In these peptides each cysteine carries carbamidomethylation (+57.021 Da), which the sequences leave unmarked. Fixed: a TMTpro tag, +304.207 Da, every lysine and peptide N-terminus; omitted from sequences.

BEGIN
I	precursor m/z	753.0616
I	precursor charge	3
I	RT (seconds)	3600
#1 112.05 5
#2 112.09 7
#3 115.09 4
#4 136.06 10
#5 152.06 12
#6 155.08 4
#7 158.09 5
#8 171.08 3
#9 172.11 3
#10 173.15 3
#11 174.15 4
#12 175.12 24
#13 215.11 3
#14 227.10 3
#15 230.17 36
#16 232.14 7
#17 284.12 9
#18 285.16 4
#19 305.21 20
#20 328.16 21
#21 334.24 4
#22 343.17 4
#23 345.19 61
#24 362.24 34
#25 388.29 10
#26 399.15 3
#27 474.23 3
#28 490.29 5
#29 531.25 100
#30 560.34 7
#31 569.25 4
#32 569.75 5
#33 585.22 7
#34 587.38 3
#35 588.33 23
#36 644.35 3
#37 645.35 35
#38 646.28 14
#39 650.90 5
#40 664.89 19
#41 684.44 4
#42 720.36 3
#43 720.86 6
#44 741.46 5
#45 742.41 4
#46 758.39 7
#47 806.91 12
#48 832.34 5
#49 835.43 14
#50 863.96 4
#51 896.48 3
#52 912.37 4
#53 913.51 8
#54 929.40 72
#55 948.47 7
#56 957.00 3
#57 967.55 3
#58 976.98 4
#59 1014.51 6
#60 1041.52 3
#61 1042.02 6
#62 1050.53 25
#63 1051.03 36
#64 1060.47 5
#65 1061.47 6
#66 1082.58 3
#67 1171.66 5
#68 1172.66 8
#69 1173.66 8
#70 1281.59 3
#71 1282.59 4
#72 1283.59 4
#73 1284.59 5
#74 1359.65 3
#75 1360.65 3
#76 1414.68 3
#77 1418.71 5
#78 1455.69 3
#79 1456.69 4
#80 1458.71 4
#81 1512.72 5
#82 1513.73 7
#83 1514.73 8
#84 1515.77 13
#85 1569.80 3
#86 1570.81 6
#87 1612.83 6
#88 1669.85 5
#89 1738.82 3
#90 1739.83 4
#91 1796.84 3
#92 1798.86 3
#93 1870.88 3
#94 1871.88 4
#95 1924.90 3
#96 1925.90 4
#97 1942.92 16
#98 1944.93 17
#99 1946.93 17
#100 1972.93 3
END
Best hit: GPEGPPGKPGEDGEP(+15.99)GR - 0.90
Modified residues: oxidation on P15 | Error: -0.1 ppm | Matched intensity: 60% | Backbone bonds with an ion: 14 of 16 | Protein match: Collagen alpha-2(V) chain (COL5A2, P05997) | Location: 255-271 | Stretches of unproven order: P2-E3, G10-E11
Assignments:
112.09  Imm-R-NH3
155.08  internal GP
158.09  y1-NH3+
171.08  internal P(+15.99)G
175.12  y1+
215.11  y2-NH3+
227.10  internal PE
232.14  y2+
284.12  internal PEG
305.21  tag ion
328.16  y3-NH3+
334.24  a1+
345.19  y3+
362.24  b1+
399.15  internal PGED
474.23  y4+
531.25  y5+
560.34  a3+
585.22  internal PGEDGE
587.38  internal PGK
588.33  b3+
645.35  b4+
646.28  y6+
664.89  b8++
684.44  internal PPGK
741.46  internal PGKPG
742.41  b5+
758.39  y12++
806.91  y13++
832.34  y8+
835.43  y14++
863.96  b12++
896.48  b7+
912.37  y9-NH3+
929.40  y9+
948.47  y16++
957.00  b14++
1418.71  y11+
1515.77  y12+
1612.83  y13+
1669.85  y14+

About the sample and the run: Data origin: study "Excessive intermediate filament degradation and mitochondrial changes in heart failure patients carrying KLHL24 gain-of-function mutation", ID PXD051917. Derived from Homo sapiens. Protease for the digest: trypsin. Run on Orbitrap Exploris 480, fragmented with HCD.